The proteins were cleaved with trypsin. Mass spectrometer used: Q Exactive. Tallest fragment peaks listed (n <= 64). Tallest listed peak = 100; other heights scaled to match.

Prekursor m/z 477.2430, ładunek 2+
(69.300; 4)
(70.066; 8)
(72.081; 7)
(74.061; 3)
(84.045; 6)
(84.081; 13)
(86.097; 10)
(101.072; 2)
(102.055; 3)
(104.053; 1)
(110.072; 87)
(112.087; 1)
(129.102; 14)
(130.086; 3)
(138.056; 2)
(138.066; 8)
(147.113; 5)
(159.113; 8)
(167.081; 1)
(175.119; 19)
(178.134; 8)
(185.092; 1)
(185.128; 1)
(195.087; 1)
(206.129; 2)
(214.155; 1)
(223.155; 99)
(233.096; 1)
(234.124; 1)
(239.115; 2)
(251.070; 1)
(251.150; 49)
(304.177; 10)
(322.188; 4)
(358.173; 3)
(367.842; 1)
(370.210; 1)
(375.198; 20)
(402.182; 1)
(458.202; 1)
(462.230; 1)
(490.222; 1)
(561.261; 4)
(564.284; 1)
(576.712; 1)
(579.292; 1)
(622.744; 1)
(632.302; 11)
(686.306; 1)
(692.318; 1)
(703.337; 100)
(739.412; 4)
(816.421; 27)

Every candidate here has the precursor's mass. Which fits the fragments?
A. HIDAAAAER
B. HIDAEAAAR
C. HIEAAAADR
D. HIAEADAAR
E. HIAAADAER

E
Number of matched b and y ions: 6 for A, 4 for B, 4 for C, 6 for D and 10 for E.

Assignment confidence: very strong
Interpreted peaks: imm(E-H2O) (84.045), imm(L/I) (86.097), imm(E) (102.055), imm(H) (110.072), imm(R-NH3) (112.087), y1 (175.119), int(IA) (185.128), a2 (223.155), b2 (251.150), b3-H2O (304.177), b3 (322.188), y3-NH3 (358.173), y3 (375.198), y4 (490.222), y5 (561.261), b6 (579.292), y6 (632.302), y7-NH3 (686.306), y7 (703.337), y8 (816.421)